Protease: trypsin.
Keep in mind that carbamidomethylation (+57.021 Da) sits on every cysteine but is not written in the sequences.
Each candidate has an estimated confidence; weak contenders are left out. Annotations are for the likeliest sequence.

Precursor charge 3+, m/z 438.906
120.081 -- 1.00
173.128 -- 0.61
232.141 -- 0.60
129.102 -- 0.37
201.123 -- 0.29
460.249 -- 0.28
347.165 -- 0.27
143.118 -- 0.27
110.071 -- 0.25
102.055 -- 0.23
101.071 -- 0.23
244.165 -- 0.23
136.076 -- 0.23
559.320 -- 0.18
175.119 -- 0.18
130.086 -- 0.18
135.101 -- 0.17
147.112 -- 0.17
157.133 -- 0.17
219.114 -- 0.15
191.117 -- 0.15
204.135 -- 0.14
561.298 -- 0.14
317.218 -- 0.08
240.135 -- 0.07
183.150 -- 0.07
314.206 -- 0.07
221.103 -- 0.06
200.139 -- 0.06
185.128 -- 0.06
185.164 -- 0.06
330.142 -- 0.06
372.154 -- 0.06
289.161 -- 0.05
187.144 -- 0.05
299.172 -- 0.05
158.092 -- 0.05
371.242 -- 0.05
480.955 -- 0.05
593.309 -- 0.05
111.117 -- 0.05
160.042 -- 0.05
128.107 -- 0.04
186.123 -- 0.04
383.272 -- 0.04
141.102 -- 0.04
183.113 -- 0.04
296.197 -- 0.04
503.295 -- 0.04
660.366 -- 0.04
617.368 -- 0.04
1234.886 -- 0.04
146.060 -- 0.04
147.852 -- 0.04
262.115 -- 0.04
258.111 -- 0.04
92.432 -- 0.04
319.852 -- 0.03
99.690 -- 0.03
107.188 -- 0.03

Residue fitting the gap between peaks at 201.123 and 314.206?
Here the gap is 113.083, a match for leucine or isoleucine (L/I) with its residue mass of 113.084.

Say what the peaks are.
y1 (175.119), y2 (232.141), y3 (347.165), y4 (460.249), y5 (559.320), b2 (201.123), b3 (314.206), y1-NH3 (158.092), y3-NH3 (330.142), b2-H2O (183.113), b3-H2O (296.197), a2 (173.128), internal LAN (299.172), internal NEQ (372.154), Imm-Q (101.071), Imm-E (102.055)

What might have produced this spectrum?
TVLANEQVIDGR
Conf.: almost certain

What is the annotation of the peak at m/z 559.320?
The ion at m/z 559.320 is y5, corresponding to the last 5 residues (VIDGR), charge 1+.

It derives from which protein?
Leucine--tRNA ligase (leuS, P56457, Helicobacter pylori), residues 160 to 171.

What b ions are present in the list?
b2 and b3.